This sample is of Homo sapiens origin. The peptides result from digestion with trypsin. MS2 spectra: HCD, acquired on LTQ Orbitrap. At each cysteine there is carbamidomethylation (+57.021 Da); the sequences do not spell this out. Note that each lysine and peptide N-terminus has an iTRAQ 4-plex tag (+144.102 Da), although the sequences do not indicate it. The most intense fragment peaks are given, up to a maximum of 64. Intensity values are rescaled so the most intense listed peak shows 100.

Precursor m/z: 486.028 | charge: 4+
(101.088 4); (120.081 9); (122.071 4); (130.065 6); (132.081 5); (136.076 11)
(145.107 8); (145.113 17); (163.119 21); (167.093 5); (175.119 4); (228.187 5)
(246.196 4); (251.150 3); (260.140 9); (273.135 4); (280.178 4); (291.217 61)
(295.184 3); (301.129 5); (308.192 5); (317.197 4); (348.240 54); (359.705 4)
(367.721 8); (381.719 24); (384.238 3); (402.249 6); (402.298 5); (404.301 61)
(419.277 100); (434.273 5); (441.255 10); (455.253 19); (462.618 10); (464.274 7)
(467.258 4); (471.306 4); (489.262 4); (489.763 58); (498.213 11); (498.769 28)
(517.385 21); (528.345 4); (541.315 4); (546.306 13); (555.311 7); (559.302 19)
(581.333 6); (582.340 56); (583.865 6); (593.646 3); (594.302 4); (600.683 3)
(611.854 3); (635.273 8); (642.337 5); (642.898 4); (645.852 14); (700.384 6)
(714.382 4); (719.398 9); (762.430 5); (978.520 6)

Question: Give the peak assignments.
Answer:
291.22 → y1+ +K
348.24 → y2+ +G
419.28 → y3+ +A
582.34 → y4+ +Y
719.40 → y5+ +H
260.14 → b1+ +D
317.20 → b3++ +KT
762.43 → b4+ +E
381.72 → b4++
455.25 → b5++ +F
498.77 → b6++ +S
555.31 → b7++ +I
611.85 → b8++ +I
402.25 → y3-NH3+
581.33 → y9-H2O++
645.85 → y10-H2O++
308.19 → b3-H2O++
978.52 → b6-H2O+
489.76 → b6-H2O++
546.31 → b7-H2O++
251.15 → int(IH)
273.14 → int(HY-CO)
301.13 → int(HY)
120.08 → immonium F
136.08 → immonium Y

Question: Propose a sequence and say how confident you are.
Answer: DKTEFSIIHYAGK (prob. 99%)

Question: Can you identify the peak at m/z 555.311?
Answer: The ion b7++ accounts for m/z 555.311: the first 7 residues (DKTEFSI), charge 2+.

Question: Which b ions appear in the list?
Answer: b1, b3, b4, b5, b6, b7 and b8.

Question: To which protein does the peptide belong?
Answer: Myosin-11 (MYH11, P35749), residues 571 to 583.

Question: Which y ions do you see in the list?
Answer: y1, y2, y3, y4 and y5.